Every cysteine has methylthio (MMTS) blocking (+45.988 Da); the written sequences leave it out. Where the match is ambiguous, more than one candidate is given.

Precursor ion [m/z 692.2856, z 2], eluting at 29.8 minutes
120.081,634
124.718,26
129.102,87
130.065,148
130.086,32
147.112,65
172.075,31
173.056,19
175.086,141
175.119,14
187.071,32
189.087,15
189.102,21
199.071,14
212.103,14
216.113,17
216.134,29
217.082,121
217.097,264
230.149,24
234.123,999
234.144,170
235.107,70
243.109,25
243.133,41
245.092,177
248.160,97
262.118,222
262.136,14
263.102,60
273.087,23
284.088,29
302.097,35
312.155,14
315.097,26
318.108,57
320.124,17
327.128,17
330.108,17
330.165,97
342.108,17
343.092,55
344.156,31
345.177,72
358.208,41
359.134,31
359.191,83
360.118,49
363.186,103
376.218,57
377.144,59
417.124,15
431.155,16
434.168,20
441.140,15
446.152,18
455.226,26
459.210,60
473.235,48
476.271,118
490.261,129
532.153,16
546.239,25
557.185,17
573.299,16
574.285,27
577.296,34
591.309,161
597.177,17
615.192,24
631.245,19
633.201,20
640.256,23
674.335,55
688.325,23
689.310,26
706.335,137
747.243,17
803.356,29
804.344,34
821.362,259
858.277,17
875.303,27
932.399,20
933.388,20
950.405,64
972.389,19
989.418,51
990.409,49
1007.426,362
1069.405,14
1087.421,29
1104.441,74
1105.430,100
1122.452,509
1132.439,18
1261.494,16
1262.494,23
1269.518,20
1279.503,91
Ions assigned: 120.081 -> immonium F; 129.102 -> y1-H2O; 130.086 -> y1-NH3; 147.112 -> y1; 173.056 -> DG internal; 187.071 -> GE internal; 189.087 -> DT-CO internal; 199.071 -> DT-H2O internal; 217.082 -> DT internal; 230.149 -> y2-H2O; 234.123 -> a2; 235.107 -> FD-CO internal; 243.109 -> NQ internal; 245.092 -> b2-NH3; 248.160 -> y2; 262.118 -> b2; 263.102 -> FD internal; 284.088 -> DGE-H2O internal; 302.097 -> DGE internal; 320.124 -> FDG internal; 344.156 -> TNQ internal; 358.208 -> y3-H2O; 359.134 -> b3-H2O; 359.191 -> y3-NH3; 360.118 -> b3-NH3; 376.218 -> y3; 377.144 -> b3; 417.124 -> DGED internal; 434.168 -> b4; 446.152 -> DDTN internal; 473.235 -> y4-NH3; 490.261 -> y4; 573.299 -> y5-H2O; 574.285 -> y5-NH3; 591.309 -> y5; 688.325 -> y6-H2O; 689.310 -> y6-NH3; 706.335 -> y6; 803.356 -> y7-H2O; 821.362 -> y7; 932.399 -> y8-H2O; 950.405 -> y8; 989.418 -> y9-H2O; 1007.426 -> y9; 1104.441 -> y10-H2O; 1105.430 -> y10-NH3; 1122.452 -> y10; 1269.518 -> y11
Likeliest peptide: NFDGEDDTNQTK 0.99
Mods: none
Formula: C55H82N16O26
Precursor error: -1.4 ppm
Bond coverage: 11 of 11
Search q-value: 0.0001
Residues the ladder does not order: none

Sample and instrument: Sampled organism(s): Marchantia polymorpha. Digestion enzyme: trypsin. The instrument was Orbitrap Exploris 480, and the fragmentation method was HCD.